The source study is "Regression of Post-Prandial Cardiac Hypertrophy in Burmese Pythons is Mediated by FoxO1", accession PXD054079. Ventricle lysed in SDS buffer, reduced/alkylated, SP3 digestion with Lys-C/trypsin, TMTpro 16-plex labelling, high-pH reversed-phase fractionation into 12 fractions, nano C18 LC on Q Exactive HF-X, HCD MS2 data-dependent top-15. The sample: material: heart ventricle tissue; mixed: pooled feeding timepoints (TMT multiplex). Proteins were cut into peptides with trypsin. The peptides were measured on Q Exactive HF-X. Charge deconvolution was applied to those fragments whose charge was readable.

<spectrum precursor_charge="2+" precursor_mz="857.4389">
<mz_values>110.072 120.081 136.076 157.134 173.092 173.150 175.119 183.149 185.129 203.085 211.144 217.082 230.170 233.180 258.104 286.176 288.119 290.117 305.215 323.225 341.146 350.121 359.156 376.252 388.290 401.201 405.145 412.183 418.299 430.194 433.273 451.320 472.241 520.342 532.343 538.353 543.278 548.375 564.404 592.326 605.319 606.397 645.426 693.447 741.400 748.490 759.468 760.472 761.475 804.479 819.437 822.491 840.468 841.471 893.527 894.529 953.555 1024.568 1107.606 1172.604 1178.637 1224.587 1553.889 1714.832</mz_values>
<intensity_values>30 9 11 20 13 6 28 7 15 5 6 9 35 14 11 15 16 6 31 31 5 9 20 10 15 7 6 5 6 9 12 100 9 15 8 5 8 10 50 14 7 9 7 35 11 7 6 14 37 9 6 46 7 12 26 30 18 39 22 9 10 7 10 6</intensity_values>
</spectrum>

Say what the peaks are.
157.134 = a2, 185.129 = b2, 286.176 = b3, 288.119 = int(TDA), 290.117 = int(AAM[Oxidation]), 305.215 = cleaved tag, 350.121 = int(AM[Oxidation]M), 359.156 = int(TDAA), 401.201 = b4, 405.145 = int(DAAM[Oxidation]), 451.320 = y1, 472.241 = b5, 543.278 = b6, 564.404 = y2, 693.447 = y3, 804.479 = y4-H2O, 822.491 = y4, 893.527 = y5, 1024.568 = y6, 1107.606 = y7-CH4SO, 1178.637 = y8-CH4SO

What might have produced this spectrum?
* AITDAAM[Oxidation]MAEELK[TMTpro] - confident, 99%

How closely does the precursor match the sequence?
Taking 857.4398 as the calculated m/z, the error equals -1.0 ppm.

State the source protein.
Myosin heavy chain, cardiac muscle isoform isoform X3 (LOC103050634, A0A9F2QWV4), residues 1848 to 1860 (shared; other genes: 5).

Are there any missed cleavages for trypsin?
Missed cleavages: none.